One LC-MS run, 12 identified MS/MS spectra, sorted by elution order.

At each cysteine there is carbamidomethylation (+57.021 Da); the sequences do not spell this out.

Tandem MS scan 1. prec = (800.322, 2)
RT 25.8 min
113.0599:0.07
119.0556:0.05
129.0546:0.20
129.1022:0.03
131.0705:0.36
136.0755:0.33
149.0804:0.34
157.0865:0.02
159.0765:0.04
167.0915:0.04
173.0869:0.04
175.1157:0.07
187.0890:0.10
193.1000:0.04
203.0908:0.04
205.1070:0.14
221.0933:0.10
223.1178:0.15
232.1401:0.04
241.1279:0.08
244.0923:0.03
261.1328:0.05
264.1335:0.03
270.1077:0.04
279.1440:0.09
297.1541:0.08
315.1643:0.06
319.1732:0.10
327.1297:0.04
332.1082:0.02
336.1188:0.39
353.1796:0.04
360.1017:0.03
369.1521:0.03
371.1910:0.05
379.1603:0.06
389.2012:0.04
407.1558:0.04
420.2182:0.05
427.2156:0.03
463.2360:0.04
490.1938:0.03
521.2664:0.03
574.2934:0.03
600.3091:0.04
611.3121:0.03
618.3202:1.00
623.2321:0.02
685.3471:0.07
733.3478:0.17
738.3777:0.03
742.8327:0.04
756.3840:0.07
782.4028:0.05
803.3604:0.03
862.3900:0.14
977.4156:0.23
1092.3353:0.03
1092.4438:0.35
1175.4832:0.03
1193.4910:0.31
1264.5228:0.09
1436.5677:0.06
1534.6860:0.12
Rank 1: YGDATDDEDPTTSGR
Match probability: 0.99
Modifications: none; Molecular formula: C63H94N18O31; Monoisotopic mass: 1598.6332 Da; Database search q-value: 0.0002; Measured neutral mass: 1598.629 Da
Explained peaks:
ion	m/z
immonium Y	136.0755
a2	193.1000
b2	221.0933
y2	232.1401
GDA internal	244.0923
y3	319.1732
TDD internal	332.1082
b3	336.1188
DDE internal	360.1017
a4	379.1603
b4	407.1558
y4	420.2182
b5-H2O	490.1938
y5	521.2664
y6-H2O	600.3091
y6	618.3202
b6	623.2321
y7	733.3478
y8	862.3900
y9	977.4156
y10	1092.4438
y11-H2O	1175.4832
y11	1193.4910
y12	1264.5228
y14	1436.5677

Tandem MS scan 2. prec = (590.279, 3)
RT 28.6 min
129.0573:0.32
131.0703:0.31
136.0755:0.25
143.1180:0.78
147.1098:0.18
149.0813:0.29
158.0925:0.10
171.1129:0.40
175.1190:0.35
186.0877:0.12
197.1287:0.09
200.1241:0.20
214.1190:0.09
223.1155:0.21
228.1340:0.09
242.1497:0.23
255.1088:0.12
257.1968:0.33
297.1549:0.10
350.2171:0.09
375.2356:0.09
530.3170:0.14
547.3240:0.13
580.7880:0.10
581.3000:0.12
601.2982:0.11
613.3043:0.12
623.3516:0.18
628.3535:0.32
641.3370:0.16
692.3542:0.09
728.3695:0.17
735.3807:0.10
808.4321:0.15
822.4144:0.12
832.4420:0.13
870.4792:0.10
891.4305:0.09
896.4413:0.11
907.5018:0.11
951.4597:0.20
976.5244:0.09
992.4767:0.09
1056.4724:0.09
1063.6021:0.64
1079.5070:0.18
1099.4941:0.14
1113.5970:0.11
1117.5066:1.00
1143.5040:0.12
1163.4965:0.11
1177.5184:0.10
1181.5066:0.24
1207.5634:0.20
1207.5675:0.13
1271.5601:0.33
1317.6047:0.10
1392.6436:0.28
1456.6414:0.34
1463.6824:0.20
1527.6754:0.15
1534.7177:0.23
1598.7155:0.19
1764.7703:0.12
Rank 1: GIAAGQGASCGFGM[+15.9949]RGQK
Match probability: 0.90
Modifications: oxidation on M14; Molecular formula: C71H117N25O24S2; Monoisotopic mass: 1767.8145 Da; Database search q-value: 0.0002; Measured neutral mass: 1767.815 Da
Explained peaks:
ion	m/z
a2	143.1180
b2	171.1129
b3	242.1497
y6-CH4SO	628.3535
y6	692.3542
y8-CH4SO	832.4420
y8	896.4413
y9-CH4SO	992.4767
y9	1056.4724
y10-CH4SO	1079.5070
y10	1143.5040
y12-CH4SO	1207.5634
y12	1271.5601
y14-CH4SO	1392.6436
y14	1456.6414
y15-CH4SO	1463.6824
y15	1527.6754
y16-CH4SO	1534.7177
y16	1598.7155

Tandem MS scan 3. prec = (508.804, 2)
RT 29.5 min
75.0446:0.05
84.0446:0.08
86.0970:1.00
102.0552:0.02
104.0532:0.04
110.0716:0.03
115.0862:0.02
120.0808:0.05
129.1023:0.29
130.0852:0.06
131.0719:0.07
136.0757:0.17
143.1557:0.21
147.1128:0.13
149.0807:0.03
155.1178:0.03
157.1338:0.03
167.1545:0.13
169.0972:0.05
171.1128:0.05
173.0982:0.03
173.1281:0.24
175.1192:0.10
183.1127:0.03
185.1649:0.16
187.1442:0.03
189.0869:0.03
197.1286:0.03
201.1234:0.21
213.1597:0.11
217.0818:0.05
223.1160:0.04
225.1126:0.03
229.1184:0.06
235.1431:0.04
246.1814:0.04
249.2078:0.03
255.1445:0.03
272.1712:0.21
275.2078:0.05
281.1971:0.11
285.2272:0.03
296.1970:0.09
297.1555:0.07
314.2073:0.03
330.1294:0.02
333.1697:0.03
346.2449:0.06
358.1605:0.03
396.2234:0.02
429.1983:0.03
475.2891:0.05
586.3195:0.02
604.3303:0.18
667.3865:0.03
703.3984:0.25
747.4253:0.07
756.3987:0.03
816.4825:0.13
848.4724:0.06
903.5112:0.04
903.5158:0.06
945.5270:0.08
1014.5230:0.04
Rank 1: LSIVEEAKK
Match probability: 0.99
Modifications: none; Molecular formula: C45H81N11O15; Monoisotopic mass: 1015.5914 Da; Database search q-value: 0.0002; Measured neutral mass: 1015.593 Da
Explained peaks:
ion	m/z
immonium E-H2O	84.0446
immonium L/I	86.0970
immonium E	102.0552
y1-H2O	129.1023
y1-NH3	130.0852
y1	147.1128
a2	173.1281
b2-H2O	183.1127
IV-CO internal	185.1649
b2	201.1234
IV internal	213.1597
VE internal	229.1184
y2	275.2078
b3-H2O	296.1970
b3	314.2073
EEA internal	330.1294
y3	346.2449
VEE internal	358.1605
VEEA internal	429.1983
y4	475.2891
y5-H2O	586.3195
y5	604.3303
y6	703.3984
y7	816.4825
y8	903.5158

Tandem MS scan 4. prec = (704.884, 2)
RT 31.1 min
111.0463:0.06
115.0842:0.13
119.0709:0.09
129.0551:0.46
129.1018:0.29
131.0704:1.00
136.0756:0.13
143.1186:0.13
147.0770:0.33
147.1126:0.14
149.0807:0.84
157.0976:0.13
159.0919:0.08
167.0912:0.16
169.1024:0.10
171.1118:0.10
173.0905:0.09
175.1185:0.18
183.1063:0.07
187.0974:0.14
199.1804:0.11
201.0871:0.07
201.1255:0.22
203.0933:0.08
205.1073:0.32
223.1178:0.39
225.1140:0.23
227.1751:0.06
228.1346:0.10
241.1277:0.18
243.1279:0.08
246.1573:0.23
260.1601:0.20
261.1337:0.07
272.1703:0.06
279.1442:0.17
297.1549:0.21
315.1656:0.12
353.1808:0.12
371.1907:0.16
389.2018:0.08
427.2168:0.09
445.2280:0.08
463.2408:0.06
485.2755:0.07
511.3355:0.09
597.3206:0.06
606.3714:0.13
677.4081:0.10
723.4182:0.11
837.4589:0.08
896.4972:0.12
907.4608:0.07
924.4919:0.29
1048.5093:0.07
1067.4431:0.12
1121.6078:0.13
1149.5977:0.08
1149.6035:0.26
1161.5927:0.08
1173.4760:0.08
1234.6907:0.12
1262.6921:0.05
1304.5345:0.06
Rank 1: LLQRPDNSPQLQ
Match probability: 0.99
Modifications: none; Molecular formula: C60H101N19O20; Monoisotopic mass: 1407.7470 Da; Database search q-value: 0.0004; Measured neutral mass: 1407.753 Da
Explained peaks:
ion	m/z
y1	147.0770
a2	199.1804
b2	227.1751
y2	260.1601
y3-NH3	371.1907
y4	485.2755
b4	511.3355
b6	723.4182
b7	837.4589
a8	896.4972
b8-NH3	907.4608
b8	924.4919
a10	1121.6078
b10	1149.6035
a11	1234.6907
b11	1262.6921

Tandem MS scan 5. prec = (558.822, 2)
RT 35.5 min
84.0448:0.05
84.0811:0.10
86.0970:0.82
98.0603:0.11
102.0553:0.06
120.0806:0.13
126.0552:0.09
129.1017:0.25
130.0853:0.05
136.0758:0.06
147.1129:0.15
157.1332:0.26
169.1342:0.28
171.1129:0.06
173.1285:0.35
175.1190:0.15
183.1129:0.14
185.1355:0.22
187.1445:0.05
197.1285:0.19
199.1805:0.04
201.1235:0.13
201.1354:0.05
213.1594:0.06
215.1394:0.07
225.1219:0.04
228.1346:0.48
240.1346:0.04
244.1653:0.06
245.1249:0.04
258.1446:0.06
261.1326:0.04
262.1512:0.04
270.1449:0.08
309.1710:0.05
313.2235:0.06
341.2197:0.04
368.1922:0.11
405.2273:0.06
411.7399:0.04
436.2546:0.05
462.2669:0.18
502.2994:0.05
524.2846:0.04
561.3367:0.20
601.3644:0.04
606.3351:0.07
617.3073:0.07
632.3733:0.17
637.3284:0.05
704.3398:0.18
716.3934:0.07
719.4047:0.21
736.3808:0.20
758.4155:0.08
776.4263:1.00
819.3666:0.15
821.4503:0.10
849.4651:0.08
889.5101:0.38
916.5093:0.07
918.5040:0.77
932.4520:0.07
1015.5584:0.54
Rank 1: AGVLGSAVSISR
Match probability: 0.99
Modifications: none; Molecular formula: C47H85N15O16; Monoisotopic mass: 1115.6299 Da; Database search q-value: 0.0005; Measured neutral mass: 1115.629 Da
Explained peaks:
ion	m/z
immonium L/I	86.0970
y1	175.1190
b3	228.1346
LGS-H2O internal	240.1346
y2-NH3	245.1249
LGS internal	258.1446
y2	262.1512
a4	313.2235
b4	341.2197
y9-H2O++	436.2546
y4	462.2669
y5	561.3367
y6	632.3733
y7	719.4047
y8-H2O	758.4155
y8	776.4263
y9	889.5101
Apparently also in the isolation window: SLSIDVGAVQK (2+, m/z 558.82): y1 147.1129, b2 201.1235, y5 502.2994, y6 601.3644, y7 716.3934, y9 916.5093

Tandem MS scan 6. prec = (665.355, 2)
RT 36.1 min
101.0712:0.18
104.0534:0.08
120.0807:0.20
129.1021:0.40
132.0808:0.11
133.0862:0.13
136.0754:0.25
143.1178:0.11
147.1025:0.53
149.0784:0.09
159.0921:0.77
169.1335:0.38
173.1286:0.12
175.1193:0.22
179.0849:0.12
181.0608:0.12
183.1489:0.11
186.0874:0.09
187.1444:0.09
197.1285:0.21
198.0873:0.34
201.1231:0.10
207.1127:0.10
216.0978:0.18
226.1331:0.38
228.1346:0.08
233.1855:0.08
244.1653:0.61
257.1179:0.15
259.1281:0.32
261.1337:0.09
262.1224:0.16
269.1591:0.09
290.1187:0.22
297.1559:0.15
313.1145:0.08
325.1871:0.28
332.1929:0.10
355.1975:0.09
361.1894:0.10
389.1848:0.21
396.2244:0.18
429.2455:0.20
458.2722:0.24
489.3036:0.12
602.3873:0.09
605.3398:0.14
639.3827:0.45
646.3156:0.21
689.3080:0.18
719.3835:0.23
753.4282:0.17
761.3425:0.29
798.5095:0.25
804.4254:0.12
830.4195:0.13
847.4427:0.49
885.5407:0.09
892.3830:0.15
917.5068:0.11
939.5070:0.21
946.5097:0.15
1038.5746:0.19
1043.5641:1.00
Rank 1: TNNDSPVISALAK
Match probability: 0.90
Modifications: none; Molecular formula: C56H96N16O21; Monoisotopic mass: 1328.6936 Da; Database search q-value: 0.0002; Measured neutral mass: 1328.695 Da
Explained peaks:
ion	m/z
y1-H2O	129.1021
b2-H2O	198.0873
y2-NH3	201.1231
b2	216.0978
b3-NH3	313.1145
y5	489.3036
y6	602.3873
y8	798.5095
y9	885.5407

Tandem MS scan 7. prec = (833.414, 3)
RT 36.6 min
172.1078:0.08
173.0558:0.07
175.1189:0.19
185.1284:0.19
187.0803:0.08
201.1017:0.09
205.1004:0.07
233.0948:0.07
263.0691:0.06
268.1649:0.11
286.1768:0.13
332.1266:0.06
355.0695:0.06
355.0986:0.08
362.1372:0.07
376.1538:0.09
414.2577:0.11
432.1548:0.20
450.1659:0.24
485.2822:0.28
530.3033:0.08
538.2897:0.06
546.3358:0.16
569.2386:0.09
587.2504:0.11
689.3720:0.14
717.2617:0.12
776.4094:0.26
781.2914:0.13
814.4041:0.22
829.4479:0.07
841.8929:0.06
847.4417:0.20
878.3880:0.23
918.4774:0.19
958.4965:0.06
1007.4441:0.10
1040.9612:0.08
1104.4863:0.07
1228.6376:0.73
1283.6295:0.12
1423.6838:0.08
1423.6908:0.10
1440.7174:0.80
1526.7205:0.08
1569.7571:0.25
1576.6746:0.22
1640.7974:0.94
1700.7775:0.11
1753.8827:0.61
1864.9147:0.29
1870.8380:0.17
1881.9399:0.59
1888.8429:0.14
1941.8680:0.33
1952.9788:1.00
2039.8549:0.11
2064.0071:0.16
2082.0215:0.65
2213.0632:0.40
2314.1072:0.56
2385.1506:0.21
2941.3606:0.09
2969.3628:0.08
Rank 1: IATMEAQLAEPDNREAVEQNLR
Match probability: 0.99
Modifications: none; Molecular formula: C103H172N32O38S; Monoisotopic mass: 2497.2231 Da; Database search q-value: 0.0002; Measured neutral mass: 2497.220 Da
Explained peaks:
ion	m/z
y1	175.1189
b2	185.1284
TM-CO internal	205.1004
TM internal	233.0948
b3-H2O	268.1649
b3	286.1768
MEA internal	332.1266
TME internal	362.1372
y4	530.3033
y7	829.4479
y8	958.4965
y10	1228.6376
y12-NH3	1423.6908
y12	1440.7174
y13	1569.7571
y14	1640.7974
y15	1753.8827
y16-NH3	1864.9147
y16	1881.9399
y17	1952.9788
y18-H2O	2064.0071
y18	2082.0215
y19	2213.0632
y20	2314.1072
y21	2385.1506

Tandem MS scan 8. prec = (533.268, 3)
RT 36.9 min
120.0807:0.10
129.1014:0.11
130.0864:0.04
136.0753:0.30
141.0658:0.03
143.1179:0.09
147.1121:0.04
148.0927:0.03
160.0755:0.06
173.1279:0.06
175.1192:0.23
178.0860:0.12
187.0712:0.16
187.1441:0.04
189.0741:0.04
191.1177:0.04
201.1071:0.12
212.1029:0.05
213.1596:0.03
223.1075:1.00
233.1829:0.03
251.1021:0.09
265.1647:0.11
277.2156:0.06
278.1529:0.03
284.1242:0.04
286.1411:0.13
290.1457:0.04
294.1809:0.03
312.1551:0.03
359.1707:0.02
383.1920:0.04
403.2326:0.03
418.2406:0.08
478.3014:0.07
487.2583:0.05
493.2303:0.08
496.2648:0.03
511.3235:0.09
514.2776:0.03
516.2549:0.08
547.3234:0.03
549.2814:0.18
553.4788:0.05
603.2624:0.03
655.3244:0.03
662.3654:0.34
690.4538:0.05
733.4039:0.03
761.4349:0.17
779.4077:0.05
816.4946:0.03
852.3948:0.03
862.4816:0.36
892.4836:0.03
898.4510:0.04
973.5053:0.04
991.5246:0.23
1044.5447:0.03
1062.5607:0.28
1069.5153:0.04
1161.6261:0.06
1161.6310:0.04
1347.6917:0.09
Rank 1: SYGEVAETVIMKDR
Match probability: 0.99
Modifications: none; Molecular formula: C68H112N18O24S; Monoisotopic mass: 1596.7818 Da; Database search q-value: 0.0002; Measured neutral mass: 1596.782 Da
Explained peaks:
ion	m/z
immonium Y	136.0753
y1	175.1192
GE internal	187.0712
VI internal	213.1596
a2	223.1075
b2	251.1021
GEV internal	286.1411
y2	290.1457
y3	418.2406
y8-H2O++	487.2583
y8++	496.2648
y4	549.2814
y5	662.3654
y6	761.4349
y7	862.4816
y8-H2O	973.5053
y8	991.5246
y9-H2O	1044.5447
y9	1062.5607
y10	1161.6310
y12	1347.6917

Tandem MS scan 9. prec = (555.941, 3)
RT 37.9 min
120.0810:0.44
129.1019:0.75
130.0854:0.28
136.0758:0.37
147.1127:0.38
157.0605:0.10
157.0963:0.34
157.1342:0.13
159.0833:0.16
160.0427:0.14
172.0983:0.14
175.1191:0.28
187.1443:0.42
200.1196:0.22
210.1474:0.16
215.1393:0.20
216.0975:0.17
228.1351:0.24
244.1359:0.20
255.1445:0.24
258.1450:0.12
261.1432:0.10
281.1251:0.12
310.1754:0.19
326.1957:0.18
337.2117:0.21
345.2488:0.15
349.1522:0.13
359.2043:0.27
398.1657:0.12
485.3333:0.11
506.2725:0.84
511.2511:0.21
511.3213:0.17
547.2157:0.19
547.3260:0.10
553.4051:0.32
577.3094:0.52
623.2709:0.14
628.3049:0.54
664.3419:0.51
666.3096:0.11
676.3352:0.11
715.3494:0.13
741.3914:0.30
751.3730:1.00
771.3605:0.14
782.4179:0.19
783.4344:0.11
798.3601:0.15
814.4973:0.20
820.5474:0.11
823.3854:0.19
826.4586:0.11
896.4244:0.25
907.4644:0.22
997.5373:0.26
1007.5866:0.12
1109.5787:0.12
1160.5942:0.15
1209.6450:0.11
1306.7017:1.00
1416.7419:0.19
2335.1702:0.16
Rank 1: EATNLTEGVSSAFSPR
Match probability: 0.90
Modifications: none; Molecular formula: C70H112N20O27; Monoisotopic mass: 1664.8006 Da; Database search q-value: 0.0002; Measured neutral mass: 1664.801 Da
Explained peaks:
ion	m/z
immonium F	120.0810
y1	175.1191
y2-NH3	255.1445
y3	359.2043
b4-H2O	398.1657
y4	506.2725
b5-H2O	511.2511
y5	577.3094
y6	664.3419
y7	751.3730
b8-H2O	798.3601
y9	907.4644
Apparently also in the isolation window: SRPSAEIVSITDEMK (3+, m/z 554.95): y1 147.1127, y5 623.2709, b6 628.3049, b7 741.3914, y7 823.3854

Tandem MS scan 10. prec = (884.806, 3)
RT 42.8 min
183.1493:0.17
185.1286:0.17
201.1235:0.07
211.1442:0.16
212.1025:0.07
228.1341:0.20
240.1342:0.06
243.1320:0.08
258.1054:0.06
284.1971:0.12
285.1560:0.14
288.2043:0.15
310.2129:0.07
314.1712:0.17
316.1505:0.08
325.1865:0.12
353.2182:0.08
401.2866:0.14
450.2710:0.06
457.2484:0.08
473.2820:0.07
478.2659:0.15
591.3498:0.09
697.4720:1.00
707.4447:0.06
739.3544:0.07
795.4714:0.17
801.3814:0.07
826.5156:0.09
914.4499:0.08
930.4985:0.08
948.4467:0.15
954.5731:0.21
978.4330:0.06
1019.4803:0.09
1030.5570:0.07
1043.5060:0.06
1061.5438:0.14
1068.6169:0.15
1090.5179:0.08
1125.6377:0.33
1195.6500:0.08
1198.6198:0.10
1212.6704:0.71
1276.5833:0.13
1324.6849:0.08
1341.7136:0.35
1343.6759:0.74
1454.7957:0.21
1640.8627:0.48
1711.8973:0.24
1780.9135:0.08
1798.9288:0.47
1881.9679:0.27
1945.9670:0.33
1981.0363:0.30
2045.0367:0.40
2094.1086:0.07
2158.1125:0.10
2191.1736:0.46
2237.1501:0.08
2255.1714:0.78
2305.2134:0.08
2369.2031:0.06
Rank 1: LGINPIVM[+15.9949]SAGELESGNAGEPAKLIR
Match probability: 0.99
Modifications: oxidation on M8; Molecular formula: C114H194N32O38S; Monoisotopic mass: 2651.3953 Da; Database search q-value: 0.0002; Measured neutral mass: 2651.396 Da
Explained peaks:
ion	m/z
PI-CO internal	183.1493
PI internal	211.1442
NP internal	212.1025
IN internal	228.1341
EL internal	243.1320
b3	284.1971
GIN internal	285.1560
y2	288.2043
PIV internal	310.2129
INP internal	325.1865
y3	401.2866
PIVM[+15.9949] internal	457.2484
b5-NH3	478.2659
b6-NH3	591.3498
y6	697.4720
b7	707.4447
y7	826.5156
y9	954.5731
y10	1068.6169
y11	1125.6377
y12-NH3	1195.6500
b12	1198.6198
y12	1212.6704
y13-NH3	1324.6849
y13	1341.7136
y14	1454.7957
y16	1640.8627
y17	1711.8973
y18-H2O	1780.9135
y18	1798.9288
y19-CH4SO	1881.9679
y19	1945.9670
y20-CH4SO	1981.0363
y20	2045.0367
y21-CH4SO	2094.1086
y21	2158.1125
y22-CH4SO	2191.1736
y22-H2O	2237.1501
y22	2255.1714
y23-CH4SO	2305.2134
y23	2369.2031

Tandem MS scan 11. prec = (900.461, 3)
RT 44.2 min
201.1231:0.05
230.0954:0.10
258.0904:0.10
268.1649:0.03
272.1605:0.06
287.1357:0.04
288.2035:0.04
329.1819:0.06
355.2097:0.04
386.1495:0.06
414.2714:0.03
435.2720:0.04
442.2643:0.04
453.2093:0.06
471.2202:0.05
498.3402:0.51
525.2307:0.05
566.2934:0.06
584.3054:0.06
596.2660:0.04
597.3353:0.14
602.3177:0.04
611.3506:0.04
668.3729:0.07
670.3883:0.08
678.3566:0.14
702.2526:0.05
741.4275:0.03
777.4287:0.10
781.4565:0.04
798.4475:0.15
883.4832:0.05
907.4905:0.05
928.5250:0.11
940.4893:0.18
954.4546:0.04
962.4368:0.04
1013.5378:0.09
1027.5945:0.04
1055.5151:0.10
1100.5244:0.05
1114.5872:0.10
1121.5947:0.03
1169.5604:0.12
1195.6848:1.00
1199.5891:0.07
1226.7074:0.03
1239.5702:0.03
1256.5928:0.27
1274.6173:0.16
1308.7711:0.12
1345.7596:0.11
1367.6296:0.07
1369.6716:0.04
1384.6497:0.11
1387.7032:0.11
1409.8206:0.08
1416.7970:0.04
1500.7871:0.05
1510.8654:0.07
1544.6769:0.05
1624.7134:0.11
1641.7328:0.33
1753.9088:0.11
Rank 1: EAINDALSSAQVILCTNTGAGDPLIR
Match probability: 0.90
Modifications: only the fixed ones; Molecular formula: C113H191N33O41S; Monoisotopic mass: 2698.3596 Da; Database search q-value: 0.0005; Measured neutral mass: 2698.361 Da
Explained peaks:
ion	m/z
ALS internal	272.1605
SAQ internal	287.1357
y2	288.2035
y4	498.3402
b5-H2O	525.2307
b6-H2O	596.2660
y6	670.3883
y7	741.4275
y8	798.4475
b10-H2O	954.4546
y10	1013.5378
b11	1100.5244
y11	1114.5872
b12	1199.5891
y12	1274.6173
y13	1387.7032
y14	1500.7871

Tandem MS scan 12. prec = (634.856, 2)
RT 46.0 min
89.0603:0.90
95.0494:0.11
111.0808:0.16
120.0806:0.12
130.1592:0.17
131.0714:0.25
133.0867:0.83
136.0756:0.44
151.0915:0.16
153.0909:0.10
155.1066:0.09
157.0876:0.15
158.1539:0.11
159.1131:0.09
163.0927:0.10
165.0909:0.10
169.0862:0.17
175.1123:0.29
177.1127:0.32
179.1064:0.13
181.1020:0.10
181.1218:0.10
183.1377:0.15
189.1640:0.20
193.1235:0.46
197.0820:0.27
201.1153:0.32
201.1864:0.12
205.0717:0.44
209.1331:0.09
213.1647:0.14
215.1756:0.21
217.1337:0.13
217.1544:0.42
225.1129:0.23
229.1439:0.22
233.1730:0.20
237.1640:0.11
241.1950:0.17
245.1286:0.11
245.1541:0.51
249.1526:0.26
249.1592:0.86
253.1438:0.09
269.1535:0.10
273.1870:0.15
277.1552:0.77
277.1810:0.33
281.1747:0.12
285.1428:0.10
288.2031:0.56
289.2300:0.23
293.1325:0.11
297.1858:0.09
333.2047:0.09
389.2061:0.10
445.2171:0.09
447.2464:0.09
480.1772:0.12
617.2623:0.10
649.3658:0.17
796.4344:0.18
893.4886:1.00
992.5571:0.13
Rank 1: YLVPFVFDLR
Match probability: 0.99
Modifications: none; Molecular formula: C64H93N13O14; Monoisotopic mass: 1267.6965 Da; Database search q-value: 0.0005; Measured neutral mass: 1267.697 Da
Explained peaks:
ion	m/z
immonium F	120.0806
immonium Y	136.0756
a2	249.1592
b2	277.1552
y2	288.2031
y7++	447.2464
y5	649.3658
y6	796.4344
y7	893.4886
y8	992.5571

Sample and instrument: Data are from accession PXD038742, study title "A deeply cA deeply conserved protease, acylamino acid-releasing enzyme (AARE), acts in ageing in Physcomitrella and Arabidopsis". Protonema extracts; anti-GFP (GFP-Trap) immunoprecipitation of Citrine-tagged AARE; SDS-PAGE band excision or on-bead trypsin digestion, C18 StageTips; nanoLC-MS/MS on Orbitrap Q Exactive Plus; Mascot and MaxQuant label-free quantification. Sample details: organism: Physcomitrella patens. Enzyme used for proteolysis: trypsin.